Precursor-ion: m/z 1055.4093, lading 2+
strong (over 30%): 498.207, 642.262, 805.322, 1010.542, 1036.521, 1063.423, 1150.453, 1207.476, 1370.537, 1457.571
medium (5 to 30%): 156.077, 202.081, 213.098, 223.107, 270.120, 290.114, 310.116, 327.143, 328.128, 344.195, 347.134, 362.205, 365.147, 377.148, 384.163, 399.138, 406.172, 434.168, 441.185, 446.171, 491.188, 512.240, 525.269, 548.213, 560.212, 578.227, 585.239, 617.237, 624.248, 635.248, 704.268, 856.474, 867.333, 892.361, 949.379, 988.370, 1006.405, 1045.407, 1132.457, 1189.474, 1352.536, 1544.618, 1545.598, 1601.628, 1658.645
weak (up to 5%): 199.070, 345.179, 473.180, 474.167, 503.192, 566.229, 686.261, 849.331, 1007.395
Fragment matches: 1207.476 y_16; 642.262 y_9; 1063.423 y_14; 1370.537 y_17; 1457.571 y_18; 498.207 y_7; 1150.453 y_15; 805.322 y_10; 892.361 y_11; 585.239 y_8; 1189.474 y_16-H2O; 1601.628 y_20; 156.077 y_1; 1006.405 y_13; 441.185 y_6; 1658.645 y_21; 949.379 y_12; 1544.618 y_19; 384.163 y_5; 327.143 y_4; 270.120 y_3; 290.114 b_3-H2O; 548.213 b_7-H2O; 213.098 y_2; 624.248 y_9-H2O; 635.248 b_8-H2O; 491.188 b_6-H2O; 365.147 b_4; 202.081 int GSG; 1045.407 y_14-H2O; 434.168 b_5-H2O; 1352.536 y_17-H2O; 347.134 b_4-H2O; 566.229 b_7
Best candidate: GSYGSGGSSYGSGGGSYGSGGGGGGH
Estimated confidence: confident, 99%
Precursor mass error: -0.7 ppm | Explained intensity: 70% | Bonds covered: 22 of 25 | Organism: Homo sapiens | Observed mass: 2108.804 Da | Order not fixed by the main ion series: G1-G4

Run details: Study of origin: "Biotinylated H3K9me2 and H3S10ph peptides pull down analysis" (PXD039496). The sample was sourced from Mus musculus. Mouse spermatogonial stem cells were differentiated in vitro for 48 h by co-culture with testicular somatic cells, and lysates were used for pull-down with biotinylated histone H3 peptides. Unmodified H3, H3K9me2 and H3S10ph peptide baits (three replicates each) were compared to identify modification-specific binding proteins. Recorded for this sample: strain: EGFP-SSC cell line; material: spermatogonial stem cell lysate; time: 48 h differentiation co-culture; extract: biotin-streptavidin peptide pull-down, on-bead digest. Enzymatic digestion was performed using trypsin. Mass spectrometer: Orbitrap Fusion Lumos. Note that fragments of known charge are reported as if singly charged.